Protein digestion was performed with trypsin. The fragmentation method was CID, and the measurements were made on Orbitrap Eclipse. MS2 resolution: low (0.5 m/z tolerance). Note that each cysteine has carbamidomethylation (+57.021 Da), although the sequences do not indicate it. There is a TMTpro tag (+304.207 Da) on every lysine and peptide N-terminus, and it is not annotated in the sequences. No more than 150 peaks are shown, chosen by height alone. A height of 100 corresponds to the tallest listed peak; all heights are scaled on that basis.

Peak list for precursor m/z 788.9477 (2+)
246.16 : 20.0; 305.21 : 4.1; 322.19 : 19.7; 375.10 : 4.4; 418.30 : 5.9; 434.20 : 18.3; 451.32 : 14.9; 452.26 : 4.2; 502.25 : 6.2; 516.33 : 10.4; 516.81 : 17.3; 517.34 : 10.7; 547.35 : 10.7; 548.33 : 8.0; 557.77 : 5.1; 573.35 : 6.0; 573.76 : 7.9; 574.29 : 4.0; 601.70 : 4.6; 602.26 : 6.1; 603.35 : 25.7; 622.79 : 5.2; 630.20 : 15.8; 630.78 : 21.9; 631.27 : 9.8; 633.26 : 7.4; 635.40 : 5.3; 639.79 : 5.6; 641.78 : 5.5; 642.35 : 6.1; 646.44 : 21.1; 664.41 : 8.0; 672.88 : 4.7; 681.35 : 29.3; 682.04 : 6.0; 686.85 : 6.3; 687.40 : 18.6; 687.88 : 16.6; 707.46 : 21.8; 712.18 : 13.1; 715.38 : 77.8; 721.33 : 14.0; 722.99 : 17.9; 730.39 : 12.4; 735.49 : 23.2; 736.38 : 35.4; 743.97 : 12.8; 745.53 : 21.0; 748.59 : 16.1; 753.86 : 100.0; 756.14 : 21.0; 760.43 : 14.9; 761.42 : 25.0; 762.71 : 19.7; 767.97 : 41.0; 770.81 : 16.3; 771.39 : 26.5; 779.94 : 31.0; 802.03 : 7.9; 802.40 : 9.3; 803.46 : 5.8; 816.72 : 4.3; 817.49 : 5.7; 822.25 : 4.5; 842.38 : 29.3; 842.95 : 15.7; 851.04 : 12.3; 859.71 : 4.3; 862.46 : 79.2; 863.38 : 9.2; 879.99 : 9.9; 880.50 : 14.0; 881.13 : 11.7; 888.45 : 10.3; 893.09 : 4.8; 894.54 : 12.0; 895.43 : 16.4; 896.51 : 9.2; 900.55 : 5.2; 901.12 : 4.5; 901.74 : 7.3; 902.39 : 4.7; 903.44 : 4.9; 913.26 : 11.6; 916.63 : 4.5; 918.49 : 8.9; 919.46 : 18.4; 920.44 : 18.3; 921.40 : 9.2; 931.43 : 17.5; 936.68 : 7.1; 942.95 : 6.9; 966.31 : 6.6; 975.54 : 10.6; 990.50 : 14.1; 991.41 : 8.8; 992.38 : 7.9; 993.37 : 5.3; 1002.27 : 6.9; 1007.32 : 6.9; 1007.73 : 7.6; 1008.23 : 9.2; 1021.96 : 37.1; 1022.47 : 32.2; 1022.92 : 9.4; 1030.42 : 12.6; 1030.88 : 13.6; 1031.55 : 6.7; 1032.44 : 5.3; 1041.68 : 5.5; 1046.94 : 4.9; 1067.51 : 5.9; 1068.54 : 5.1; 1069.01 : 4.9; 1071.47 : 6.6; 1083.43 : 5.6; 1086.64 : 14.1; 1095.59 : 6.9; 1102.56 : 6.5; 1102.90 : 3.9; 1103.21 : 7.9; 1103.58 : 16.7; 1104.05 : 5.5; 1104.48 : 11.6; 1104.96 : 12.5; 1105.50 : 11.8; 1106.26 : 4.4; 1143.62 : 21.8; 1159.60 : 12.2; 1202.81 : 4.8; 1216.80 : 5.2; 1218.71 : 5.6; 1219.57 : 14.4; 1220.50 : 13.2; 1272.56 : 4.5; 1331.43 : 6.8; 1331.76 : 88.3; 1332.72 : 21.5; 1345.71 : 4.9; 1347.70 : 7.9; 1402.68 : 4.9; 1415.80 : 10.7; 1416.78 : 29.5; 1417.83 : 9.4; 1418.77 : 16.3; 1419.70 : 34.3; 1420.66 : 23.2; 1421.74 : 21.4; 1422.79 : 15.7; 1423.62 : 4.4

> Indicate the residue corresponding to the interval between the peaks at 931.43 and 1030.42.
The gap comes to 98.99. The residue that fits is valine (V), residue mass 99.07.

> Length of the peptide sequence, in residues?
The peptide is 12 residues long.

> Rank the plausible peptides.
ELVTDLGAIDAR, probability 99%

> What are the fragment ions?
{"246.16": "y2+", "602.26": "y6+", "715.38": "y7+", "931.43": "y9+", "1030.42": "y10+", "1143.62": "y11+", "434.20": "b1+", "547.35": "b2+", "646.44": "b3+", "862.46": "b5+", "975.54": "b6+", "1103.58": "b8+", "1216.80": "b9+", "1331.76": "b10+", "1402.68": "b11+", "779.94": "parent-H2O++", "863.38": "b5+ M+1", "1332.72": "b10+ M+1"}